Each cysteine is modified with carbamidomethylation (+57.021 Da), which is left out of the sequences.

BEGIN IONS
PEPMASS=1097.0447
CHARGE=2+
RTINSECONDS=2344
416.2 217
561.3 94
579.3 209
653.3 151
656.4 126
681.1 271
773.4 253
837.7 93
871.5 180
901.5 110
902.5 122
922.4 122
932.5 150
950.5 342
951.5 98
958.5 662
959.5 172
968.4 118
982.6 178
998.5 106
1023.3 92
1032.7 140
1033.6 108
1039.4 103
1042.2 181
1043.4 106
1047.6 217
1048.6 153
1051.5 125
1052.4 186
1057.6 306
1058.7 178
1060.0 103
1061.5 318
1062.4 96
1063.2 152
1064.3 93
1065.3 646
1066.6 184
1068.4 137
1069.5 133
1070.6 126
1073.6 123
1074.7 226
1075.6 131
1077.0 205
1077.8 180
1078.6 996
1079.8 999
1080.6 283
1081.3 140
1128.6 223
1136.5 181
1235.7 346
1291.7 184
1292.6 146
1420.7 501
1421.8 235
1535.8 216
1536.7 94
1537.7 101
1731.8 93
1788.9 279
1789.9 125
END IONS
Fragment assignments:
m/z 656.4: y7
m/z 901.5: y10
m/z 958.5: y11
m/z 1057.6: y12
m/z 1128.6: y13
m/z 1291.7: y14
m/z 1420.7: y15
m/z 1535.8: y16
m/z 1731.8: y18
m/z 1788.9: y19
m/z 773.4: b7
m/z 902.5: b8
m/z 1065.3: b9
m/z 1136.5: b10
m/z 1235.7: b11
m/z 1537.7: b15
m/z 950.5: y20-H2O^2
m/z 1047.6: b9-H2O
m/z 959.5: y11 isotope
m/z 1058.7: y12 isotope
m/z 1421.8: y15 isotope
m/z 1536.7: y16 isotope
m/z 1789.9: y19 isotope
Potential peptides:
- KFEGPVDEYAVGSSAGPNGALK | almost certain
Modified residues: none
Elemental formula: C97H149N25O33
Monoisotopic mass: 2192.0750 Da
Share of listed intensity explained: 42%
Protein's organism: Chlamydomonas reinhardtii
Stretches of unproven order: K1-E3, P5-V6, S13-A15, G16-K22

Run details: The sample was sourced from Chlamydomonas reinhardtii. Protease for the digest: trypsin. Spectra were acquired by CID fragmentation. Expect fragment mass errors of up to 0.5 m/z.